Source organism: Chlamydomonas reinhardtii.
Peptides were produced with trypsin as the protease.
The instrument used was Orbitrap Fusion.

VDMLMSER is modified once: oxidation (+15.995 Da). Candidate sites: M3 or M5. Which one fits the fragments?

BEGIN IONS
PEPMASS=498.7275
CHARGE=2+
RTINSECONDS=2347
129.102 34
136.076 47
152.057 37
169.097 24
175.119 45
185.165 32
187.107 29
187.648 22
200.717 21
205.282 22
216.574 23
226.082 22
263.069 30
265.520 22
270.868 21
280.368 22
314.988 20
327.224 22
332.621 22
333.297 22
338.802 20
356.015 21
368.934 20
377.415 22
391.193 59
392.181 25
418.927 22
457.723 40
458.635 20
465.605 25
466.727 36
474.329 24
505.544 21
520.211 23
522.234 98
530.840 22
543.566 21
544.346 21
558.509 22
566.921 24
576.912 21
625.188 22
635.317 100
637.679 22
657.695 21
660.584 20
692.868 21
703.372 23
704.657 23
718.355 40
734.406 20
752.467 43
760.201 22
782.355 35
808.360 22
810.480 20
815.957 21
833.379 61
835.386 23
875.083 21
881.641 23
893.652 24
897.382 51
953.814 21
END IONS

With the modification at M3, the peptide reads VDM[Oxidation]LMSER. Evidence: y4 at 522.234 and y5 at 635.317. Fits M3. Does not fit M5.

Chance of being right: 0.99
Identified fragments: 175.119 = y1 | 187.107 = a2 | 391.193 = y3 | 466.727 = p-CH4SO^2+ | 522.234 = y4 | 635.317 = y5 | 718.355 = y6-CH4SO | 782.355 = y6 | 833.379 = y7-CH4SO | 897.382 = y7